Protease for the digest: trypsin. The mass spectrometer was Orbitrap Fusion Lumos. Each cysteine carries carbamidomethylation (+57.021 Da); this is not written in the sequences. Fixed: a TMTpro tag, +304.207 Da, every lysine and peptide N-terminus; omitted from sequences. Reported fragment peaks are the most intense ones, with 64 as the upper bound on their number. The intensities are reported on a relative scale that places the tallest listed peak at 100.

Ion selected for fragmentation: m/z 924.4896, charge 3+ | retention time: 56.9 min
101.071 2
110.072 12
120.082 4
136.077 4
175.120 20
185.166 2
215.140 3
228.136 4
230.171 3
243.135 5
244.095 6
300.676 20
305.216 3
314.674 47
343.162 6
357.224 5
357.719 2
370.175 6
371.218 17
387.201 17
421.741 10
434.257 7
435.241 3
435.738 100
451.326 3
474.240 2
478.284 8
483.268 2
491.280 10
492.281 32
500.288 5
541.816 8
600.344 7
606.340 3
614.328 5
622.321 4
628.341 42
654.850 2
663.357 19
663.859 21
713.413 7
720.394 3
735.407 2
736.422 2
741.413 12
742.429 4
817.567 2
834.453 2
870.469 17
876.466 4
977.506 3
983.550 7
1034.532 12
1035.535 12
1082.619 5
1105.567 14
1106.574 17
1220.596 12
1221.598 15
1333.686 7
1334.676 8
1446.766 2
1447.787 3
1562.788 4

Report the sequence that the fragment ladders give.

Precursor neutral mass is 2770.447 Da (m/z 924.4896, charge state 3+).

Take water plus a proton (19.018) as the start and read the y series from the C-terminus:
y1 175.120: +156.102 = R
y3 387.201: +212.081 = a gap (could be D + P, in either order)
y4 500.288: +113.087 = L/I
y5 614.328: +114.040 = N
y7 876.466: +262.138 = a gap (could be V + Y, in either order)
y8 977.506: +101.040 = T
y9 1034.532: +57.026 = G
y10 1105.567: +71.035 = A
y11 1220.596: +115.029 = D
y12 1333.686: +113.090 = L/I
y13 1446.766: +113.080 = L/I
Remaining mass between the last y ion and MH+: 1324.69 = a gap, not read here

From a start of one proton (1.007), the b ions read from the N-terminal end:
b1 434.257: +433.250 = E with the terminal +304.21
b2 491.280: +57.023 = G
b3 628.341: +137.061 = H
b5 870.469: +242.128 = a gap (could be E + L/I, in either order)
b6 983.550: +113.081 = L/I
b7 1082.619: +99.069 = V

Given the precursor mass, the b ion at 1082.619 and the y ion at 1446.766 break bonds that are 243.08 apart: a gap (could be D + Q, or E + N, in either order)

What the steps support is EGH(242.128 Da)LV(243.08 Da)LLDAGT(262.138 Da)NL(212.081 Da)R; they leave the rest open. I and L are not distinguished.

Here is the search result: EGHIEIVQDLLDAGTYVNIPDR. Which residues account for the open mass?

242.128 Da is IE, whose residues add up to 242.127.
243.08 Da is QD, whose residues add up to 243.086.
262.138 Da is YV, whose residues add up to 262.132.
212.081 Da is PD, whose residues add up to 212.080.
The peptide's calculated mass is 2770.446 Da.

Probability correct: 0.99
Interpreted peaks: 101.071 = imm. Q, 110.072 = imm. H, 136.077 = imm. Y, 175.120 = y1, 215.140 = int(IE-CO), 228.136 = int(VQ), 243.135 = int(IE), 244.095 = int(QD), 305.216 = tag ion, 314.674 = b3^2+, 343.162 = int(VQD), 370.175 = y3-NH3, 371.218 = b4^2+, 387.201 = y3, 434.257 = b1, 435.738 = b5^2+, 491.280 = b2, 492.281 = b6^2+, 500.288 = y4, 541.816 = b7^2+, 600.344 = a3, 614.328 = y5, 628.341 = b3, 654.850 = b9-NH3^2+, 663.357 = b9^2+, 663.859 = b9^2+ isotope, 870.469 = b5, 876.466 = y7, 977.506 = y8, 983.550 = b6, 1034.532 = y9, 1035.535 = y9 isotope, 1082.619 = b7, 1105.567 = y10, 1106.574 = y10 isotope, 1220.596 = y11, 1221.598 = y11 isotope, 1333.686 = y12, 1446.766 = y13